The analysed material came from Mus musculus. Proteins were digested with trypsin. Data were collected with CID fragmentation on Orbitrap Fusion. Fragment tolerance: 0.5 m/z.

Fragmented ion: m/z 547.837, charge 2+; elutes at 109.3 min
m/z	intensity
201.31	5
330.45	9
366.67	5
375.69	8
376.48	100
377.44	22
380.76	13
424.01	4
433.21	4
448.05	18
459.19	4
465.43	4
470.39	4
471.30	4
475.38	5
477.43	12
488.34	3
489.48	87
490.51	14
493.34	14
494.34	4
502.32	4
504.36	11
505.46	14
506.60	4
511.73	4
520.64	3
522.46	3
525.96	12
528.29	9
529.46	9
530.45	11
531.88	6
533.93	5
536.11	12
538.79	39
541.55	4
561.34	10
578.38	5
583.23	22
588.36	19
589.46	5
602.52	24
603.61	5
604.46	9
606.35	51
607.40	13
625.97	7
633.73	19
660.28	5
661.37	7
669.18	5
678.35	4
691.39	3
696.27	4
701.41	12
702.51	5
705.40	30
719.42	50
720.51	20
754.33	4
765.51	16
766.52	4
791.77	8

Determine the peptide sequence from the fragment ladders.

The precursor has m/z 547.837 and charge 2+, which gives a neutral mass of 1093.659 Da.

y series, reading in from the C-terminus, initial value water plus a proton (19.018):
y1 376.48: +357.46 = K(+229.16)
y2 489.48: +113.00 = L/I
y3 602.52: +113.04 = L/I
y4 765.51: +162.99 = Y
What is left from the last y ion to MH+: 329.16 = a stretch that the mass alone does not identify

b ions read from the N-terminal end; the starting point is a proton (1.007):
b2 201.31: +200.30 = a gap, perhaps A + E, or L/I + S, or T + V
b4 493.34: +292.03 = a gap, perhaps E + Y
b5 606.35: +113.01 = L/I
b6 719.42: +113.07 = L/I
Difference between MH+ less water and the last b ion: 357.24 = K(+229.16)

Joining the ladders at b 201.31 and y 765.51: 128.85 = E

From these steps alone: [200.30]EYLLK[TMT6plex]. L stands for leucine or isoleucine, which have the same mass.

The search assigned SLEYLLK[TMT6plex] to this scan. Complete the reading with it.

200.30 = SL (calculated 200.116)
The whole peptide comes to 1093.659 Da, against 1093.659 measured.

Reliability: near certain
Fragment assignments: 376.48 -> y1, 489.48 -> y2, 606.35 -> b5, 719.42 -> b6, 538.79 -> parent-H2O^2+, 602.52 -> y3, 377.44 -> y1 iso1, 720.51 -> b6 iso1, 588.36 -> b5-H2O, 448.05 -> y5^2+, 765.51 -> y4, 490.51 -> y2 iso1, 493.34 -> b4, 607.40 -> b5 iso1, 701.41 -> b6-H2O, 504.36 -> y6^2+, 475.38 -> b4-H2O, 578.38 -> a5, 589.46 -> b5-H2O iso1, 201.31 -> b2, 702.51 -> b6-H2O iso1, 603.61 -> y3 iso1, 766.52 -> y4 iso1, 494.34 -> b4 iso1